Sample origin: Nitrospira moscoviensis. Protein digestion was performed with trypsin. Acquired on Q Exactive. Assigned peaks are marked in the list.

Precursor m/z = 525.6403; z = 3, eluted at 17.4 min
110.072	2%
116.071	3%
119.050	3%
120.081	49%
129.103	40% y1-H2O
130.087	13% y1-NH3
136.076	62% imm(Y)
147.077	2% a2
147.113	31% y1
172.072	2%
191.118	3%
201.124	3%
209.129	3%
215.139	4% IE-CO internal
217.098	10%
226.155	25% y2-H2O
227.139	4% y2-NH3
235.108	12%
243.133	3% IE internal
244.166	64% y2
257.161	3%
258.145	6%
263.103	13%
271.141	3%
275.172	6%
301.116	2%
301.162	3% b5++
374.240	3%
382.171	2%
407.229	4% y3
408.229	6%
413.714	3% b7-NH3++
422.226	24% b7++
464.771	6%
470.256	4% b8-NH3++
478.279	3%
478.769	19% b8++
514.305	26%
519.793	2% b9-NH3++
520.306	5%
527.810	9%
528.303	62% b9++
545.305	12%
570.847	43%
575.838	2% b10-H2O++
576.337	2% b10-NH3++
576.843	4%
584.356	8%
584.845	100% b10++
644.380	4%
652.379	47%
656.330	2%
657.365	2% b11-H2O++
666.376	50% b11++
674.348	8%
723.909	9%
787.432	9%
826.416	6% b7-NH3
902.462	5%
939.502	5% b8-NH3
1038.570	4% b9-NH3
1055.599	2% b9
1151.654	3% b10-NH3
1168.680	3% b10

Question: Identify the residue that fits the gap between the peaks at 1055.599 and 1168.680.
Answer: They sit 113.081 apart, and that matches leucine or isoleucine (L/I) (residue mass 113.084).

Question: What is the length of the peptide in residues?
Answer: Number of residues: 13.

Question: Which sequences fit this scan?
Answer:
  SSNRRIEIVLYPK | 99%

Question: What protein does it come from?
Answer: OmpA-like domain-containing protein (NITMOv2_2507, A0A0K2GD97), residues 491 to 503; it is shared, with other genes numbering 1.

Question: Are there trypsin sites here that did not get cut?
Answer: 2 missed: after R4 and R5.